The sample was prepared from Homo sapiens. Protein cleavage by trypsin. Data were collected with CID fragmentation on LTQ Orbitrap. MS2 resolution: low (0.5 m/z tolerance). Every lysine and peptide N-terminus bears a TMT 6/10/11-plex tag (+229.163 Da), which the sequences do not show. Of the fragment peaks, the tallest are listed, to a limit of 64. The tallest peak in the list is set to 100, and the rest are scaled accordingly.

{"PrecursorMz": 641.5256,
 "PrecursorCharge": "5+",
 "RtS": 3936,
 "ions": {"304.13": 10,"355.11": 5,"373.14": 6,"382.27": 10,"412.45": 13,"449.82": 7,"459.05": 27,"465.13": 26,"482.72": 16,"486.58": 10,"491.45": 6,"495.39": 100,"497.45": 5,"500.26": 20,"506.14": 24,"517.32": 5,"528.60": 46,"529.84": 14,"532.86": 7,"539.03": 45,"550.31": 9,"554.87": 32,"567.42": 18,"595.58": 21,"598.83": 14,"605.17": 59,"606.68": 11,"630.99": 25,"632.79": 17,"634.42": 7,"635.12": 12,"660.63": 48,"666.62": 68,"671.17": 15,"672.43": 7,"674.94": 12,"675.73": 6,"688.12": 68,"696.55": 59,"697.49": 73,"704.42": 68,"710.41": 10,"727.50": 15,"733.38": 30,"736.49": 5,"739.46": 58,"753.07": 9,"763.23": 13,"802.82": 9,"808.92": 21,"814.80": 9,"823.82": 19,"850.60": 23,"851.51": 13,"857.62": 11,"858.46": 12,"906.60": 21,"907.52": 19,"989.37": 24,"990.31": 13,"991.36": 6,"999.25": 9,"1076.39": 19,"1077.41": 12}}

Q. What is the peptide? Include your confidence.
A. {"AHLDHIPDYTPPLLTTISPEQESDER": "99%"}

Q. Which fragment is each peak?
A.
mz,ion
495.39,y_8++
605.17,b_14+++
696.55,y_12++ or b_10++
739.46,b_18+++
539.03,y_9++
506.14,y_4
989.37,y_8
850.60,b_13++
906.60,y_16++
1076.39,y_9
567.42,b_13+++
990.31,y_8 M+1
763.23,y_6
635.12,y_5
1077.41,y_9 M+1
382.27,y_6++
304.13,y_2
753.07,y_13++
672.43,b_16+++

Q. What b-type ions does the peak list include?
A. b13, b14, b16 and b18.